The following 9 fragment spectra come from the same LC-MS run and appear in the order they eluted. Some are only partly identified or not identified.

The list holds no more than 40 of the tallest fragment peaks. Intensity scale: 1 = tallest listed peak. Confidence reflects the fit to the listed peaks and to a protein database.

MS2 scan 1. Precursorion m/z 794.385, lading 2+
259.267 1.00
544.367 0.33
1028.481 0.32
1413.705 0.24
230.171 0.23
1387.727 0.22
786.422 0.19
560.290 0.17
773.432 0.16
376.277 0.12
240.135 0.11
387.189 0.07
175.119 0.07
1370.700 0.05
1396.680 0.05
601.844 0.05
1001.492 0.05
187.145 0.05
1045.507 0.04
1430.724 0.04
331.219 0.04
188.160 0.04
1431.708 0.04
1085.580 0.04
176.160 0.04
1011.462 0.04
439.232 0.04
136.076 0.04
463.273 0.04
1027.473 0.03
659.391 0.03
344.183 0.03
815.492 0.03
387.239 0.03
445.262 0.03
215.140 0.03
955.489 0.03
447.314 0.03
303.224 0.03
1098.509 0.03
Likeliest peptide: [+229.1629]-TNN[+0.9840]FGQAGETYR
Posterior probability: 65%
Close rivals: none of these [35%]
Assignments: 1028.48: y9; 230.17: cleaved tag; 560.29: b3; 175.12: y1; 331.22: b1; 1011.46: y9-17; 439.23: y3; 136.08: Imm-Y; 445.26: b2; 303.22: a1

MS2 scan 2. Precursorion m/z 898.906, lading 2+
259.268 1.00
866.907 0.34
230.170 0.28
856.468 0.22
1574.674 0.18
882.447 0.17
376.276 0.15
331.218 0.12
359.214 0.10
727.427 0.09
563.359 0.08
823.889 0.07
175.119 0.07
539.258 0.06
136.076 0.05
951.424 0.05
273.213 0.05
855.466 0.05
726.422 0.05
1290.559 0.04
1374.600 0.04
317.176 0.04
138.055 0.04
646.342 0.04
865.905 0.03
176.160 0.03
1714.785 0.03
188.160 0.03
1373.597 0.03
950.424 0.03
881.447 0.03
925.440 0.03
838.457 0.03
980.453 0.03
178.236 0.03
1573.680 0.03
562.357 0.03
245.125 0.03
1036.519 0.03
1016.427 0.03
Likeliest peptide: [+229.1629]-EM[+15.9949]GFC[+57.0215]SGIENYSR via the M+2 peak
Posterior probability: 80%
Close rivals: none of these [20%]
Assignments: 230.17: cleaved tag; 331.22: a1; 359.21: b1; 175.12: y1; 539.26: y4; 136.08: Imm-Y; 951.42: b7-64 13C; 646.34: b4-64; 865.91: precursor-64^2; 950.42: b7-64; 925.44: y8; 245.13: y2-17

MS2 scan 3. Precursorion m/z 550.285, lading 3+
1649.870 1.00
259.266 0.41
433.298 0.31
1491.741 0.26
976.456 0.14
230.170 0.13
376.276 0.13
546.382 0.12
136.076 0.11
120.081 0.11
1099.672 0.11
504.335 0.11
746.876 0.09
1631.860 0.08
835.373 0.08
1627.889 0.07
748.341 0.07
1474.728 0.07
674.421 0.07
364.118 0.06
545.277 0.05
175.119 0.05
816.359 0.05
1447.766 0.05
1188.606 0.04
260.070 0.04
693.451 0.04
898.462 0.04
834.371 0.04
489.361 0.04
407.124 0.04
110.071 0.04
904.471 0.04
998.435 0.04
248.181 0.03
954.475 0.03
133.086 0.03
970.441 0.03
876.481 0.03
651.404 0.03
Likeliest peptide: [+229.1629]-AEDSDSYFAGK[+229.1629] via the M+1 peak
Posterior probability: 99%
Close rivals: none
Molecular formula: C67[13C]8H112N14[15N]2O25 | Theoretical neutral mass: 1646.8194 Da | Share of listed intensity explained: 27% | From protein: DNA ligase (ligA, O31498) | Protein's organism: Bacillus subtilis | Residues whose order the peaks leave open: A1-D3, S4-S6
Assignments: 433.30: y2; 230.17: cleaved tag; 376.28: y1; 136.08: Imm-Y; 120.08: Imm-F; 504.34: y3; 835.37: b6 13C; 545.28: b3; 816.36: b6-18; 834.37: b6; 651.40: y4

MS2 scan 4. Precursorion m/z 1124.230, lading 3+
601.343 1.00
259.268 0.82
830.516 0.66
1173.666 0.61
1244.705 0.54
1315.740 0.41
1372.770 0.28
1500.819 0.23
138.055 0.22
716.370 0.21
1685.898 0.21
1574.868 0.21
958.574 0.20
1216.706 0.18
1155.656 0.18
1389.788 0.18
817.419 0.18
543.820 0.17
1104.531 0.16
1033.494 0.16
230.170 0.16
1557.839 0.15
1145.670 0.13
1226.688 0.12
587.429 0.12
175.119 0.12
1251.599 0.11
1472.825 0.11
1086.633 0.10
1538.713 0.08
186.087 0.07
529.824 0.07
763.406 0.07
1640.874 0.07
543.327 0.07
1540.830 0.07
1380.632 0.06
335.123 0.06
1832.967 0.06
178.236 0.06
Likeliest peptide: [+229.1629]-K[+229.1629]QN[+0.9840]QQSAAGQGQFGTEFASETN[+0.9840]AQQVR
Posterior probability: 90%
Close rivals: [+229.1629]-K[+229.1629]Q[+0.9840]NQQSAAGQGQFGTEFASETN[+0.9840]AQQVR [5%]
Too few site-determining ions to place the modification firmly.
Molecular formula: C136[13C]8H226N40[15N]2O51 | Theoretical neutral mass: 3369.6591 Da | Share of listed intensity explained: 78% | From protein: Small, acid-soluble spore protein gamma-type (sspE, P07784) | Protein's organism: Bacillus subtilis | Residues whose order the peaks leave open: Q2-N3, G14-T15, S19-E20, A23-V26
Assignments (first sequence): 601.34: y5; 830.52: b3; 1173.67: b6; 1244.71: b7; 1315.74: b8; 1372.77: b9; 1500.82: b10; 716.37: y6; 1685.90: b12; 958.57: b4; 1216.71: a7; 1155.66: b6-18; 817.42: y7; 543.82: b5^2; 1104.53: y10; 1033.49: y9; 230.17: cleaved tag; 1557.84: b11; 1145.67: a6; 1226.69: b7-18; 587.43: b1; 175.12: y1; 1251.60: y11; 1472.83: a10; 1086.63: b5; 1538.71: y14; 186.09: internal GQ; 1380.63: y12; 1832.97: b13

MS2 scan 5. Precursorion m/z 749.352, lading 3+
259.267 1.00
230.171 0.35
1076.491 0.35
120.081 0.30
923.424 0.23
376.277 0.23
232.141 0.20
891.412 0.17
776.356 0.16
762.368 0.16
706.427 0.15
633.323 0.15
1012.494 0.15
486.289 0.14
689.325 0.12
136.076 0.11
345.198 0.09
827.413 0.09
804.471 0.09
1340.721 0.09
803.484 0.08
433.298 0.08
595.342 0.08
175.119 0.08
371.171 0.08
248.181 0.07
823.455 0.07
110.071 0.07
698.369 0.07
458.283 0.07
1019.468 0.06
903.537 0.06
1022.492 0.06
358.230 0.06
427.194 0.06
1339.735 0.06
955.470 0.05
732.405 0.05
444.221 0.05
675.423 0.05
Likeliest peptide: [+229.1629]-QQM[+15.9949]EEQGFVFSGTSPDGR via the M+1 peak
Posterior probability: 99%
Close rivals: none
Molecular formula: C92[13C]4H146N25[15N]O34S | Theoretical neutral mass: 2244.0320 Da | Share of listed intensity explained: 54% | From protein: CTP synthase (pyrG, P13242) | Protein's organism: Bacillus subtilis | Residues whose order the peaks leave open: G12-S14, P15-D16
Assignments: 230.17: cleaved tag; 1076.49: b7; 120.08: Imm-F; 923.42: y9; 232.14: y2; 891.41: b5; 776.36: y8; 762.37: b4; 633.32: b3; 1012.49: b7-64; 486.29: b2; 689.33: y7; 827.41: b5-64; 175.12: y1; 698.37: b4-64; 1019.47: b6; 1022.49: y10; 358.23: b1; 427.19: y4-17; 955.47: b6-64; 444.22: y4

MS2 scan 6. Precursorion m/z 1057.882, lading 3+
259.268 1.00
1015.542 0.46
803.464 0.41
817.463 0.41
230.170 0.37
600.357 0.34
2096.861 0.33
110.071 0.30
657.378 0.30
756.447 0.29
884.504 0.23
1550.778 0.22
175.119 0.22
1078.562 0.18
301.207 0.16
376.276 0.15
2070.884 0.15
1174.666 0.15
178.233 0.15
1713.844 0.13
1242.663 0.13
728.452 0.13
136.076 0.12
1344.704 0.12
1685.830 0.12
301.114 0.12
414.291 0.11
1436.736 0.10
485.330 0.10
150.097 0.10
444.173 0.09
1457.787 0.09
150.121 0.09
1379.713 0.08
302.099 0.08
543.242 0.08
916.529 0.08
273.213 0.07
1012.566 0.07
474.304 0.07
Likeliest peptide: [+229.1629]-AIADGVQQTEHGNYLSLEPDISESIVR via the M+1 peak
Posterior probability: 99%
Close rivals: none
Molecular formula: C134[13C]4H221N36[15N]O48 | Theoretical neutral mass: 3169.6094 Da | Share of listed intensity explained: 59% | From protein: Flagellar biosynthesis protein FlhA (flhA, P35620) | Protein's organism: Bacillus subtilis | Residues whose order the peaks leave open: T9-E10, S16-E18, P19-D20, I21-E23, S24-V26
Assignments: 1015.54: y9; 803.46: y7; 230.17: cleaved tag; 600.36: b4; 110.07: Imm-H; 657.38: b5; 756.45: b6; 884.50: b7; 1550.78: b13; 175.12: y1; 301.21: b1; 1713.84: b14; 1242.66: b10; 728.45: a6; 136.08: Imm-Y; 1344.70: y12; 414.29: b2; 1436.74: b12; 485.33: b3; 1457.79: y13; 1379.71: b11; 273.21: a1; 1012.57: b8; 474.30: y4

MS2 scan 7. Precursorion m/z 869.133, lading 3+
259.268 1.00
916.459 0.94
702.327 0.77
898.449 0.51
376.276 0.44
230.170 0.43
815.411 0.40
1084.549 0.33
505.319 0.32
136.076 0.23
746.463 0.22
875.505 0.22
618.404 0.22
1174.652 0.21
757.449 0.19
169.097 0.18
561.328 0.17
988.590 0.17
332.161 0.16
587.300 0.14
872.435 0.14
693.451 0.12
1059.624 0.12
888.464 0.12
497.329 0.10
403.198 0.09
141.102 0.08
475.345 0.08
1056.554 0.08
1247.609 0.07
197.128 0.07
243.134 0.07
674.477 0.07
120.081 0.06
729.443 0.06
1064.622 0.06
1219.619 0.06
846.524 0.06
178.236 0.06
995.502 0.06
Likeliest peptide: [+229.1629]-GANDDITPAYALN[+0.9840]ALEQIEK[+229.1629]
Posterior probability: 90%
Close rivals: none
Molecular formula: C109[13C]8H187N25[15N]2O39 | Theoretical neutral mass: 2604.3689 Da | Share of listed intensity explained: 75% | From protein: Ribokinase (rbsK, P36945) | Protein's organism: Bacillus subtilis | Residues whose order the peaks leave open: G1-D4, P8-A9, A11-L12
Assignments: 916.46: b7; 702.33: b5; 898.45: b7-18; 376.28: y1; 230.17: cleaved tag; 815.41: b6; 1084.55: b9; 505.32: y2; 136.08: Imm-Y; 746.46: y4; 875.51: y5; 618.40: y3; 1174.65: y8; 169.10: internal PA; 988.59: y6; 332.16: internal PAY; 587.30: b4; 1059.62: y7; 888.46: a7; 403.20: internal PAYA; 141.10: internal PA-28; 1056.55: a9; 1247.61: b10; 243.13: internal LE; 729.44: y4-17; 1219.62: a10; 995.50: b8-18

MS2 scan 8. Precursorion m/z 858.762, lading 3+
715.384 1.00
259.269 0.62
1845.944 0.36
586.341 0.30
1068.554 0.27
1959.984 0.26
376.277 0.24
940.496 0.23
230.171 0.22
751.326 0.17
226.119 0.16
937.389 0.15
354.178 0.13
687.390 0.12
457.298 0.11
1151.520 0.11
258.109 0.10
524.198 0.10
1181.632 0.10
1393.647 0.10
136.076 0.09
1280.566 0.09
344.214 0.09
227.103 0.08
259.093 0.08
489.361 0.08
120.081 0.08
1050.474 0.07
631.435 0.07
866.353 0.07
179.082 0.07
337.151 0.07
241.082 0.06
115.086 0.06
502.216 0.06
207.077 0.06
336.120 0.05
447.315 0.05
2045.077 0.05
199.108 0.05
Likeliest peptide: [+229.1629]-NLEEPQQLLETLADNLPEQE plus a sodium ion in place of a proton (+21.982 Da), site not determined
Posterior probability: 90%
Close rivals: none
From protein: Uncharacterized protein YqaP (yqaP, P45913) | Protein's organism: Bacillus subtilis
Assignments: 715.38: b4; 586.34: b3; 1068.55: b7; 940.50: b6; 230.17: cleaved tag; 751.33: y6; 226.12: internal PQ; 937.39: y8; 354.18: internal PQQ; 687.39: a4; 457.30: b2; 1151.52: y10; 258.11: y2-18; 524.20: y4; 1181.63: b8; 1393.65: y12; 1280.57: y11; 344.21: b1; 227.10: internal EP; 259.09: y2-17; 1050.47: y9; 866.35: y7; 199.11: internal EP-28

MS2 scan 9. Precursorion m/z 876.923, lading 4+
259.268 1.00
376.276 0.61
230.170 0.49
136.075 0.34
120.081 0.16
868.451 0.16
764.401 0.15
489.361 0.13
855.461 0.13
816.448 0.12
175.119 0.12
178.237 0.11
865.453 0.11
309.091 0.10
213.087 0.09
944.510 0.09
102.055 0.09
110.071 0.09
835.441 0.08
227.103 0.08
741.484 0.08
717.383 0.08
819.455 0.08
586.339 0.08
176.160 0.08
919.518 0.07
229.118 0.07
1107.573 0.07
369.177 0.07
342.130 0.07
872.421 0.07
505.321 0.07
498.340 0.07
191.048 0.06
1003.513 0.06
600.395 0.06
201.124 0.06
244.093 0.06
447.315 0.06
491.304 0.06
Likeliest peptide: [+229.1629]-LQDMVQNTIENIEEAEASM[+15.9949]EFASGEDK[+229.1629] via the M+2 peak
Posterior probability: 85%
Close rivals: none of these [15%]
Molecular formula: C141[13C]8H238N34[15N]2O56S2 | Theoretical neutral mass: 3501.6533 Da | Share of listed intensity explained: 36% | From protein: Small, acid-soluble spore protein Tlp (tlp, Q45060) | Protein's organism: Bacillus subtilis | Residues whose order the peaks leave open: L1-D3, N7-F21, S23-E25
Assignments: 376.28: y1; 230.17: cleaved tag; 120.08: Imm-F; 764.40: y5; 816.45: b5; 944.51: b6; 102.06: Imm-E; 835.44: y6; 717.38: b4; 586.34: b3; 491.30: y2

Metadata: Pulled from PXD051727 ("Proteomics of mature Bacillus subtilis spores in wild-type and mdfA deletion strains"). Origin (species): Bacillus subtilis PY79. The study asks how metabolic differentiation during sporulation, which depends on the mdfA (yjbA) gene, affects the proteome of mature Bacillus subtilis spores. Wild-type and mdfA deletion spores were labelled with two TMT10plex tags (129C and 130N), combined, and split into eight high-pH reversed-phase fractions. Sample conditions: strain: PY79; material: mature spores; extract: high pH reversed-phase peptide fraction; fraction: 2. Cleavage enzyme: trypsin. Acquisition was done on Orbitrap Fusion.